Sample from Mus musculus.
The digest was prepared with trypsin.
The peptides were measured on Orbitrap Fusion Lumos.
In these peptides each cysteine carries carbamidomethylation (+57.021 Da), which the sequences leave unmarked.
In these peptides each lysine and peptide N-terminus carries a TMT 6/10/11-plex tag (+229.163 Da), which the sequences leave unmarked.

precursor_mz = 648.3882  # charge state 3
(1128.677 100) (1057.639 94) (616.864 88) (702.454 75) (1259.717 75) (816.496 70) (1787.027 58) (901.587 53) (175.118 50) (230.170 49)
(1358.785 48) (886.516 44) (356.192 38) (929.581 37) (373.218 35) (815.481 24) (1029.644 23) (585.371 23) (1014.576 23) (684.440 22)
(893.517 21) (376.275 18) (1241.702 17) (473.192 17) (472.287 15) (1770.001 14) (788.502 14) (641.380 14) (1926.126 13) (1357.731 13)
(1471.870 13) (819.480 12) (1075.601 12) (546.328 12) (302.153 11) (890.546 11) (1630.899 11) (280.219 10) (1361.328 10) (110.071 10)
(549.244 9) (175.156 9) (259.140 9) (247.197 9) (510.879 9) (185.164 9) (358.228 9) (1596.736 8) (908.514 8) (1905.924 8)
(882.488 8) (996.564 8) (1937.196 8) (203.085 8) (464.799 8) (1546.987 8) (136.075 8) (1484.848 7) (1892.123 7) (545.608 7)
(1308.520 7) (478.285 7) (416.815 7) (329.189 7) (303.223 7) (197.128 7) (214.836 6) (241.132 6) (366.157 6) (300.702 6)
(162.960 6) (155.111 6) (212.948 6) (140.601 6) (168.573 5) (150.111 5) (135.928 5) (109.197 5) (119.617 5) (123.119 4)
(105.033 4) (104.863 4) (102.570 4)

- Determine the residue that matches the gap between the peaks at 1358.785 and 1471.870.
  Here the gap is 113.085, a match for leucine or isoleucine (L/I) with its residue mass of 113.084.

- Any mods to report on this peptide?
  None to report.

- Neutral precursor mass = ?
  With 1.00728 as the proton mass, (m/z − 1.00728) × 3 = 1942.143 Da.

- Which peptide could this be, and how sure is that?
  KDNIQAMVIVPTR [secure]

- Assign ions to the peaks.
  y1+ 175.118; int. VP 197.128; int. AM 203.085; cleaved tag 230.170; y2-NH3+ 259.140; int. AMV 302.153; y3-NH3+ 356.192; y3+ 373.218; y4+ 472.287; y5+ 585.371; y6+ 684.440; b2+ 702.454; a3+ 788.502; y7+ 815.481; b3+ 816.496; y8+ 886.516; a4+ 901.587; b4+ 929.581; y9-H2O+ 996.564; y9+ 1014.576; a5+ 1029.644; b5+ 1057.639; b6+ 1128.677; y11+ 1241.702; b7+ 1259.717; b8+ 1358.785; b9+ 1471.870